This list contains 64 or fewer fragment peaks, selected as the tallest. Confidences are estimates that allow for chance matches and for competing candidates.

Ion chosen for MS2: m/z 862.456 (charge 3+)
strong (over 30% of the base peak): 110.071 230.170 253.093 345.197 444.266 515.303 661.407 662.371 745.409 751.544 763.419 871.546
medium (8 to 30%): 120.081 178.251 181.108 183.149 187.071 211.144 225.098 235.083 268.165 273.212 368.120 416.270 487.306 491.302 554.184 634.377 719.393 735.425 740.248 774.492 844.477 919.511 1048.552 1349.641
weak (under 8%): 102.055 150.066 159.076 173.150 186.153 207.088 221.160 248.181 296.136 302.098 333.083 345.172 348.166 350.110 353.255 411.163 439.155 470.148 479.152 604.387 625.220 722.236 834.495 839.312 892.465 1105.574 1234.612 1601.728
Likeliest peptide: (+229.16)-DVAFTVGEGEDHDIPIGIDK(+229.16), probability 99%
Formula: C109[13C]8H183N25[15N]2O38
Intensity explained: 78%
Bond coverage: 16 of 19
Protein: Peptidyl-prolyl cis-trans isomerase FKBP5 (FKBP5, Q13451)
Position in protein: 185-204
Observed mass: 2584.346 Da
Annotation: 102.055 (Imm-E), 110.071 (Imm-H), 120.081 (Imm-F), 159.076 (int. GE-CO), 183.149 (int. IP-CO), 187.071 (int. GE), 211.144 (int. IP), 225.098 (int. DH-CO), 230.170 (whole tag), 253.093 (int. DH), 268.165 (int. PIG), 302.098 (int. GED), 345.197 (b1), 368.120 (int. DHD), 416.270 (a2), 439.155 (int. GEDH), 444.266 (b2), 487.306 (a3), 491.302 (y2), 515.303 (b3), 604.387 (y3), 634.377 (a4), 661.407 (y4), 662.371 (b4), 735.425 (a5), 745.409 (b5-H2O), 763.419 (b5), 774.492 (y5), 844.477 (b6-H2O), 871.546 (y6), 919.511 (b7), 1048.552 (b8), 1105.574 (b9), 1234.612 (b10), 1349.641 (b11), 1601.728 (b13)

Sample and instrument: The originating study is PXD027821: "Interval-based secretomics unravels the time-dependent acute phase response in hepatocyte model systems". Organism(s): Homo sapiens. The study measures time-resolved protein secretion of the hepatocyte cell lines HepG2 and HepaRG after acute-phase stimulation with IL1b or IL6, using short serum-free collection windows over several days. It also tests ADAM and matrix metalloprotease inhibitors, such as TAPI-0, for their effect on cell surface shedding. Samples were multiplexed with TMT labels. Secretomes dried, processed by SP3, digested with trypsin/LysC, TMT-labelled, pooled, high-pH reversed-phase fractionated into 8 fractions; nanoLC C18 50 cm, DDA on Q Exactive Plus or Orbitrap Fusion Lumos. Conditions of this sample: material: secretome (cell culture supernatant). Proteins were subjected to digestion with trypsin.